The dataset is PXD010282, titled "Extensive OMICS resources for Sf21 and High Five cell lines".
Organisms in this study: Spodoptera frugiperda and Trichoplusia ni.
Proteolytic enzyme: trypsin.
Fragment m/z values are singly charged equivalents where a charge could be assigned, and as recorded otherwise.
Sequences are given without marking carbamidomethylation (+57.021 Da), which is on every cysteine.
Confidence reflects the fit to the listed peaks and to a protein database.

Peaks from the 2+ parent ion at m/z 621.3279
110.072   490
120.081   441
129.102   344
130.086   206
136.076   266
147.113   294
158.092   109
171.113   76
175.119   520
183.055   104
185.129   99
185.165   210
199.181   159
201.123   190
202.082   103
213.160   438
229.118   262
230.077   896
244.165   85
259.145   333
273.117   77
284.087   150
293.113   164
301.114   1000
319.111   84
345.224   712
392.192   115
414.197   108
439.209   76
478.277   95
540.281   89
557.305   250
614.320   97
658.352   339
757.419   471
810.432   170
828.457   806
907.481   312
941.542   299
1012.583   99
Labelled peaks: y1 +R (175.12) | y3 +GL (345.22) | y5 +PD (557.31) | y6 +T (658.35) | y7 +V (757.42) | y8 +A (828.46) | y9 +L (941.54) | y10 +A (1012.58) | b2 +ND (230.08) | b3 +A (301.11) | b4 +L (414.20) | y1-NH3 (158.09) | y5-NH3 (540.28) | b3-NH3 (284.09) | a2 (202.08) | a3 (273.12) | int(AV) (171.11) | int(AL) (185.13) | int(VT) (201.12)
Best match: NDALAVTPDGLR
Certainty: very strong
Modified residues: none | Molecular formula: C52H88N16O19 | Theoretical neutral mass: 1240.6412 Da | Error: +0.1 ppm | Bond coverage: 8 of 11 | Observed mass: 1240.641 Da | Stretches of unproven order: N1-D2, P8-D9, G10-L11